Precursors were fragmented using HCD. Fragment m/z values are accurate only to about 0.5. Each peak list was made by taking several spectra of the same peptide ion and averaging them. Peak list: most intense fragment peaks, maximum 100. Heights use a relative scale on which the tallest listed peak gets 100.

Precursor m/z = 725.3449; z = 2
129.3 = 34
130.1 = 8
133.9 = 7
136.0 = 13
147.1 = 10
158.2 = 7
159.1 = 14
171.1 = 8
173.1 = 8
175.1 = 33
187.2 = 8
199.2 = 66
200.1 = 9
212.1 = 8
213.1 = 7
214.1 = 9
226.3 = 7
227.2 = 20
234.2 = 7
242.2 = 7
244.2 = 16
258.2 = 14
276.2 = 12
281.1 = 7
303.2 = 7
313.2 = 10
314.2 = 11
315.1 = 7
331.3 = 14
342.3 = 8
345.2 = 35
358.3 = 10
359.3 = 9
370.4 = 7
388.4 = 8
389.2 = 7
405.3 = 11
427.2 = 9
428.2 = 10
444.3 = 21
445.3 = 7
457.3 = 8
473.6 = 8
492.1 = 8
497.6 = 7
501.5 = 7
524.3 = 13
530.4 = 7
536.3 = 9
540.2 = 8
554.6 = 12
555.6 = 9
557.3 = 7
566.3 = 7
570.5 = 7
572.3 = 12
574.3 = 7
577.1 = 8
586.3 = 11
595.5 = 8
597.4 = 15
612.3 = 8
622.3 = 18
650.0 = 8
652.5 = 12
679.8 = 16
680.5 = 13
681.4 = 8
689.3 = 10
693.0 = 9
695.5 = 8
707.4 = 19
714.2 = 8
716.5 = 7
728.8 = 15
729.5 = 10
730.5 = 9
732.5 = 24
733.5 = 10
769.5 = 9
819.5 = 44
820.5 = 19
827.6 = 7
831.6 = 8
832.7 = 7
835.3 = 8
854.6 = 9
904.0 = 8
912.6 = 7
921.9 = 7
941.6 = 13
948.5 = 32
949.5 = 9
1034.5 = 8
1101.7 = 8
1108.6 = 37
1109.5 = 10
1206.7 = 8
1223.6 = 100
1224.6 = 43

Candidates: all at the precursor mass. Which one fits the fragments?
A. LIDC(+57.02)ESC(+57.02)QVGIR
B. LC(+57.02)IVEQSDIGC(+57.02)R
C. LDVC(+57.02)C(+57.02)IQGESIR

It's A: LIDC(+57.02)ESC(+57.02)QVGIR. Matched fragment ions of the b and y series: 13 for A, 3 for B and 3 for C.

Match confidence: very high
Peak annotations: y10 at 1223.6 | a2 at 199.2 | y7 at 819.5 | y10 M+1 at 1224.6 | y9 at 1108.6 | y3 at 345.2 | y1 at 175.1 | y8 at 948.5 | y6 at 732.5 | y4 at 444.3 | b2 at 227.2 | y7 M+1 at 820.5 | y5 at 572.3 | a3 at 314.2 | y9 M+1 at 1109.5 | y6 M+1 at 733.5 | y8 M+1 at 949.5 | y10^2+ at 612.3 | b3 at 342.3 | y1-NH3 at 158.2 | y4 M+1 at 445.3 | p-H2O^2+ at 716.5